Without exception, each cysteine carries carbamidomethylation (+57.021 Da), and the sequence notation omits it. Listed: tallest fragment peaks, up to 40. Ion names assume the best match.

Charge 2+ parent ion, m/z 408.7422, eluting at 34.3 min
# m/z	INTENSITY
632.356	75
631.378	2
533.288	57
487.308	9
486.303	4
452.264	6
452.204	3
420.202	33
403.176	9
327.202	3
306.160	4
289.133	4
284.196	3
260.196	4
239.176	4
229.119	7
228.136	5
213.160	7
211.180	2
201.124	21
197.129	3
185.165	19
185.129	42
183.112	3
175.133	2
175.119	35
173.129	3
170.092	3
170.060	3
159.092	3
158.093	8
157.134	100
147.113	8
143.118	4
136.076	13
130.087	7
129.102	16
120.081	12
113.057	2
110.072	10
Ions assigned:
175.119,y1
306.160,y2
420.202,y3
533.288,y4
632.356,y5
185.129,b2
284.196,b3
158.093,y1-NH3
289.133,y2-NH3
403.176,y3-NH3
157.134,a2
185.165,int(LV-CO)
213.160,int(LV)
228.136,int(IN)
327.202,int(VIN)
Plausible peptides:
1) ALVINMR (very strong, 99%)
PTMs: none
Calculated mass: 815.4687 Da
Error: +1.3 ppm
Cleavages seen: 5 of 6
Species: Homo sapiens
Neutral mass: 815.470 Da
Residues the ladder does not order: A1-L2

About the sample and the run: This one is from Homo sapiens. Protein digestion was performed with trypsin. Peptide fragmentation: HCD.